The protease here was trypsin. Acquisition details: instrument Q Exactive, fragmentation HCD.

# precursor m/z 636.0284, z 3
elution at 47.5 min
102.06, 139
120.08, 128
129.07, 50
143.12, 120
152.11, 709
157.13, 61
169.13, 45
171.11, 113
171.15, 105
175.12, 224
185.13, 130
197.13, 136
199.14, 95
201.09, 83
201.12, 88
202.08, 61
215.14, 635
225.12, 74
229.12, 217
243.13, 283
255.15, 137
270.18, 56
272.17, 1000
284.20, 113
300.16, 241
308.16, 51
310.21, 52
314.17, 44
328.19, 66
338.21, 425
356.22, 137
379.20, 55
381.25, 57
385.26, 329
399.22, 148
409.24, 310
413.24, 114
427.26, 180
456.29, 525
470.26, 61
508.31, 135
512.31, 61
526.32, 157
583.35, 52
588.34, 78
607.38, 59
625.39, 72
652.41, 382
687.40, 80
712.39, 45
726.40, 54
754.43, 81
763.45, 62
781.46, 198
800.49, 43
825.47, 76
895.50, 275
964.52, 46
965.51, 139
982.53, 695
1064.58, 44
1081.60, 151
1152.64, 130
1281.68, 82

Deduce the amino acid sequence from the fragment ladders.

The precursor sits at m/z 636.0284 with charge 3+, so the neutral mass is 1905.063 Da.

Reading from the C-terminal end, the y series starts at water plus a proton (19.018):
y1 175.12: +156.10 = R
y2 272.17: +97.05 = P
y3 385.26: +113.09 = L/I
y4 456.29: +71.03 = A
y 652.41: +196.12 = a gap (could be P + V, in either order)
y 781.46: +129.05 = E
y 895.50: +114.04 = N
y 982.53: +87.03 = S
y 1081.60: +99.07 = V
y 1152.64: +71.04 = A
y 1281.68: +129.04 = E
Beyond the last y ion, up to the whole peptide (MH+): 624.39 = a stretch that the mass alone does not identify

b-ion series, N-terminus onward, starting at 1.007 (a proton):
b2 243.13: +242.12 = a gap (could be E + L/I, or K + N, in either order)
b3 356.22: +113.09 = L/I
b4 427.26: +71.04 = A
b5 526.32: +99.06 = V
b6 625.39: +99.07 = V
b7 754.43: +129.04 = E
b8 825.47: +71.04 = A

Combined: [242.12 Da]LAVVEAVSNE[196.12 Da]ALPR. These steps give only the mass of each gap. Read L as L or I.

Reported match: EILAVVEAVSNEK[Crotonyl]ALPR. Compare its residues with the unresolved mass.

EI weighs 242.127, for the gap of 242.12.
K[Crotonyl] weighs 196.121, for the gap of 196.12.
The whole peptide comes to 1905.057 Da, against 1905.063 measured.

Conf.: high, 99%
Peaks accounted for: 102.06 a1 | 143.12 internal-AV-28 | 157.13 internal-LA-28 | 171.11 internal-AV | 171.15 internal-VV-28 | 175.12 y1 | 185.13 internal-LA | 199.14 internal-VV | 201.09 internal-EA | 201.12 internal-VE-28 | 202.08 internal-SN | 215.14 a2 | 225.12 b2-18 | 229.12 internal-VE | 243.13 b2 | 255.15 y2-17 | 270.18 internal-AVV | 272.17 y2 | 284.20 internal-LAV | 300.16 internal-VEA | 328.19 internal-VVE | 338.21 b3-18 | 356.22 b3 | 381.25 internal-K[Crotonyl]AL | 385.26 y3 | 399.22 internal-AVVE | 409.24 b4-18 | 427.26 b4 | 456.29 y4 | 508.31 b5-18 | 526.32 b5 | 607.38 b6-18 | 625.39 b6 | 652.41 y5 | 754.43 b7 | 763.45 y6-18 | 781.46 y6 | 825.47 b8 | 895.50 y7 | 964.52 y8-18 | 965.51 y8-17 | 982.53 y8 | 1064.58 y9-17 | 1081.60 y9 | 1152.64 y10 | 1281.68 y11